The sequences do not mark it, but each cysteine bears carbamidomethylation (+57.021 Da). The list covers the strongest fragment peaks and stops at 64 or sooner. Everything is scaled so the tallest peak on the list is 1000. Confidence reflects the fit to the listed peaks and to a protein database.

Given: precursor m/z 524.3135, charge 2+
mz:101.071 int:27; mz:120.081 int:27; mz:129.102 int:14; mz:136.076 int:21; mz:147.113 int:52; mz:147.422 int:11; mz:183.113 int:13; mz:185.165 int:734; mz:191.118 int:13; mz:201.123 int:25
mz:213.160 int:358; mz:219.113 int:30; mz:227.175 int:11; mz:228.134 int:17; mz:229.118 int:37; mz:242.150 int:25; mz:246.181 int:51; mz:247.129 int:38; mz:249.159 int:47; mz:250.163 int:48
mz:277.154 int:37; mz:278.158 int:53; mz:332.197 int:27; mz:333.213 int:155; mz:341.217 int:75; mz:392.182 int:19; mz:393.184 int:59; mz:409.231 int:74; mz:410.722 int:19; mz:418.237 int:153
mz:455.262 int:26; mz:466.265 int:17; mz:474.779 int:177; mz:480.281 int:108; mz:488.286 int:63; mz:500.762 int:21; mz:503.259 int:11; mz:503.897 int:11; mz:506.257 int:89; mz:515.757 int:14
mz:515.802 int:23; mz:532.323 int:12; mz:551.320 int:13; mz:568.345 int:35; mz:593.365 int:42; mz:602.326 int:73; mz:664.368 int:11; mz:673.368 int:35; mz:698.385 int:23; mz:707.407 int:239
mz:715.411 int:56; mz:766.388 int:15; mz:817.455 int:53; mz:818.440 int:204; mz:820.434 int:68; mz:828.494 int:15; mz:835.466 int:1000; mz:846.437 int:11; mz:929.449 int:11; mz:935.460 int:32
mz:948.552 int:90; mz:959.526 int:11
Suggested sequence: VIQNIFSVK
Confidence in the match: near certain
Modifications: none
Molecular formula: C49H82N12O13
Calculated monoisotopic mass: 1046.6124 Da
Mass error: +0.0 ppm
Explained intensity: 80%
Cleavages seen: 8 of 8
Precursor neutral mass: 1046.612 Da
Marked peaks: 147.113 y1; 246.181 y2; 333.213 y3; 480.281 y4; 593.365 y5; 707.407 y6; 835.466 y7; 418.237 y7^2; 948.552 y8; 474.779 y8^2; 213.160 b2; 341.217 b3; 455.262 b4; 568.345 b5; 715.411 b6; 129.102 y1-18; 817.455 y7-18; 818.440 y7-17; 409.231 y7-18^2; 466.265 y8-17^2; 551.320 b5-17; 698.385 b6-17; 185.165 a2; 515.802 precursor-17^2; 228.134 int(NI); 242.150 int(IQ); 503.259 int(QNIF); 101.071 Imm-Q; 120.081 Imm-F

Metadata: The sample: run type: standard. Fragmentation type: HCD. Sample: chemically synthesised peptides.